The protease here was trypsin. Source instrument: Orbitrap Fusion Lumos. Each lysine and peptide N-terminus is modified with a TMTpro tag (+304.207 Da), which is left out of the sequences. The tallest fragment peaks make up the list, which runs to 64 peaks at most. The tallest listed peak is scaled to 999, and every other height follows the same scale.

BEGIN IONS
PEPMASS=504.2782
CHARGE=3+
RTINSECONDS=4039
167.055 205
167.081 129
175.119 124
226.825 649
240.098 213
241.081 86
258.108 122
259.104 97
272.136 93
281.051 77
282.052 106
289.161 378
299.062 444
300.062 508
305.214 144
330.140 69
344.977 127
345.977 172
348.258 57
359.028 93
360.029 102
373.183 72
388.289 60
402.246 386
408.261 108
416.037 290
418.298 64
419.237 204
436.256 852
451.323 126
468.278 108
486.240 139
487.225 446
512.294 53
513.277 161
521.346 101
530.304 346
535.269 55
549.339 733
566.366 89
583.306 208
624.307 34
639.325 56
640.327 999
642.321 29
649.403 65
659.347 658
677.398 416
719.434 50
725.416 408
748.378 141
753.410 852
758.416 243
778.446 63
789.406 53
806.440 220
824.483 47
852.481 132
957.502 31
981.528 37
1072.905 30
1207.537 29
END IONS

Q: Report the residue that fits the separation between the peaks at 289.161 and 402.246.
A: The residue matching the gap of 113.085 is leucine or isoleucine (L/I), residue mass 113.084.

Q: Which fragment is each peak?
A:
y1: 175.119
y3: 289.161
y4: 402.246
y5: 530.304
y6: 659.347
y7: 758.416
y8²⁺: 436.256
b1: 468.278
b2: 583.306
b3: 640.327
b4: 753.410
b5: 852.481
b6: 981.528
y3-NH3: 272.136
y5-NH3: 513.277
y6-NH3: 642.321
a4: 725.416
a5: 824.483
internal EQ-H2O: 240.098
internal EQ: 258.108
whole tag: 305.214

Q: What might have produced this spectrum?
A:
1. YDGLVEQLGGR [very high]

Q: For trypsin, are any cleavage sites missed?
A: None present.

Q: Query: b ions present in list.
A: b1, b2, b3, b4, b5 and b6.

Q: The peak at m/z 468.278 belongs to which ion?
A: At m/z 468.278: b1, corresponding to the first residue (Y), charge 1+.

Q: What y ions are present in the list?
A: y1, y3, y4, y5, y6, y7 and y8.